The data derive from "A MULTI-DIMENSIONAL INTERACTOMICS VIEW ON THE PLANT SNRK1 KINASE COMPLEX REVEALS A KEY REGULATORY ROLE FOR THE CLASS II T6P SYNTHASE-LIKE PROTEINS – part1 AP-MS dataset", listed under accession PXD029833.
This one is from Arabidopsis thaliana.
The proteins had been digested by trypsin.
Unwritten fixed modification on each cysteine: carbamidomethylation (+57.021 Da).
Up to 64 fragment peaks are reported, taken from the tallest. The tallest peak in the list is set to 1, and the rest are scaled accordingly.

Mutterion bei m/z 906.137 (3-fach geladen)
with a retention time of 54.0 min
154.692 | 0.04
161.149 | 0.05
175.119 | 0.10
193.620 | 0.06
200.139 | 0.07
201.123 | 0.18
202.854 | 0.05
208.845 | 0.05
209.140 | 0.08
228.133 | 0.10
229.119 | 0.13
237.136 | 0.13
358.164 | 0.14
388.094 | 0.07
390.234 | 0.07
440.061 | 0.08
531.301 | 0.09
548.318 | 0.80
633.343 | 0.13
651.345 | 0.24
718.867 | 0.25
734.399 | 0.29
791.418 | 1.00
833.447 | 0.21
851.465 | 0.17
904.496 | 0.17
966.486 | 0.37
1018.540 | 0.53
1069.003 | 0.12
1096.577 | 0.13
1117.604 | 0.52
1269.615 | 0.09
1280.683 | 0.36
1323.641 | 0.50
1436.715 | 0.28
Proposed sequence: HVAETLSIDLEDLYVNIGWPLYR
Confidence: 0.99
Elemental formula: C126H190N30O37
Monoisotopic mass: 2715.3908 Da
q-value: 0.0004
Measured neutral mass: 2715.389 Da
Peak labels: 175.12 [y1], 200.14 [internal NI-CO], 201.12 [internal LS], 209.14 [a2], 228.13 [internal NI], 229.12 [internal ID], 237.14 [b2], 531.30 [y4-NH3], 548.32 [y4], 633.34 [b6-H2O], 651.35 [b6], 718.87 [b13^2+], 734.40 [y5], 791.42 [y6], 833.45 [b8-H2O], 851.47 [b8], 904.50 [y7], 966.49 [b9], 1018.54 [y8], 1117.60 [y9], 1280.68 [y10], 1323.64 [b12], 1436.72 [b13]